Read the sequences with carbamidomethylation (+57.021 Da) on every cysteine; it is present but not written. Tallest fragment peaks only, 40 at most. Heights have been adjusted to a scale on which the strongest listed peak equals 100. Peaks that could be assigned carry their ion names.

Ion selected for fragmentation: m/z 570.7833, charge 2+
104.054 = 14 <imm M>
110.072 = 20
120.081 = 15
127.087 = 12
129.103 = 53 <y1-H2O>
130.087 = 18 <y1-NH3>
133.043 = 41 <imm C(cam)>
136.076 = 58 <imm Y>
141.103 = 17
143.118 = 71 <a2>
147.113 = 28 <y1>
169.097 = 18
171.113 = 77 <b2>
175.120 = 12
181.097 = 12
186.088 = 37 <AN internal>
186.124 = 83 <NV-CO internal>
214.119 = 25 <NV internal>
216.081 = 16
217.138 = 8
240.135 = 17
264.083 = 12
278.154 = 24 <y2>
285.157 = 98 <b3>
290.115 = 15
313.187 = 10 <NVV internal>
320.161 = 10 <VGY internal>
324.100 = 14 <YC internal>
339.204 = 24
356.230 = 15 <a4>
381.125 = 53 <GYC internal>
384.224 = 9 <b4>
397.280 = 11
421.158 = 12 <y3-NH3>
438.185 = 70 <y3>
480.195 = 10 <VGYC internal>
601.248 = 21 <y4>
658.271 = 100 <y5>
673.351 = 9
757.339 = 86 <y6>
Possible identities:
1) VANVVGYCMK [almost certain, 99%]
Elemental formula: C49H81N13O14S2 | Theoretical neutral mass: 1139.5467 Da | Bond coverage: 8 of 9 | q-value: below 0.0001 | From protein: Topo IIA-type catalytic domain-containing protein (HMPREF9195_00216, A0AA87NT65) | Neutral mass: 1139.552 Da

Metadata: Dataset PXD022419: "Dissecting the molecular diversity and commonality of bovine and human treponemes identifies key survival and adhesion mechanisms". Experimental condition: material: cell pellet. Cleavage enzyme: trypsin. The mass spectrometer was Q Exactive.